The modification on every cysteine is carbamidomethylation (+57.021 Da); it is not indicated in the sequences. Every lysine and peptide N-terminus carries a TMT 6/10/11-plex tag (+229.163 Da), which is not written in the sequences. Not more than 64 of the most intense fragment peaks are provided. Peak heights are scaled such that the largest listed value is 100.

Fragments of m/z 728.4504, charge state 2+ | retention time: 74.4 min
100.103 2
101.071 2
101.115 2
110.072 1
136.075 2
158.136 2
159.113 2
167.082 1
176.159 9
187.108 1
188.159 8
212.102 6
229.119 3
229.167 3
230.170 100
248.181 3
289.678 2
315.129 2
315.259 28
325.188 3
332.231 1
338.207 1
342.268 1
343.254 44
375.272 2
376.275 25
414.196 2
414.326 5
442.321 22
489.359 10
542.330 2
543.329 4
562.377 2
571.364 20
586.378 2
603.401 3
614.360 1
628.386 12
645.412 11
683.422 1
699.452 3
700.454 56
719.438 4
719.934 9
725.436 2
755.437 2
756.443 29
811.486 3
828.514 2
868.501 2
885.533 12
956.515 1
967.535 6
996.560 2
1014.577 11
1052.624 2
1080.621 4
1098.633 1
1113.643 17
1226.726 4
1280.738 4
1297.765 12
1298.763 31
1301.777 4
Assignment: IVEGQPNLK
Confidence: firm
Molecular formula: C60[13C]8H116N14[15N]2O18
Calculated mass: 1454.8863 Da
Precursor error: -0.0 ppm
Intensity explained: 78%
Cleavages seen: 8 of 8
From protein: Polymeric immunoglobulin receptor (PIGR, A0A9L0T780)
Residues the ladder does not order: none
Fragment annotation: 101.071 (immonium Q), 212.102 (int PN), 229.119 (int VE), 230.170 (tag ion), 315.129 (int EGQ), 315.259 (a1), 325.188 (int PNL), 343.254 (b1), 376.275 (y1), 414.196 (int VEGQ), 414.326 (a2), 442.321 (b2), 489.359 (y2), 571.364 (b3), 586.378 (y3-17), 603.401 (y3), 628.386 (b4), 683.422 (y4-17), 700.454 (y4), 719.438 (p-18^2), 719.934 (p-17^2), 756.443 (b5), 811.486 (y5-17), 828.514 (y5), 868.501 (y6-17), 885.533 (y6), 967.535 (b7), 996.560 (y7-18), 1014.577 (y7), 1052.624 (a8), 1080.621 (b8), 1113.643 (y8)

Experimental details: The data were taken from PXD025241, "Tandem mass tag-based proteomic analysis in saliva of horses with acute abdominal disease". Sample origin: Equus caballus. Sample details: material: saliva; mixed conditions: acute abdominal disease and healthy horses with pooled internal standard. Proteolysis was carried out with trypsin. Which instrument? Q Exactive Plus.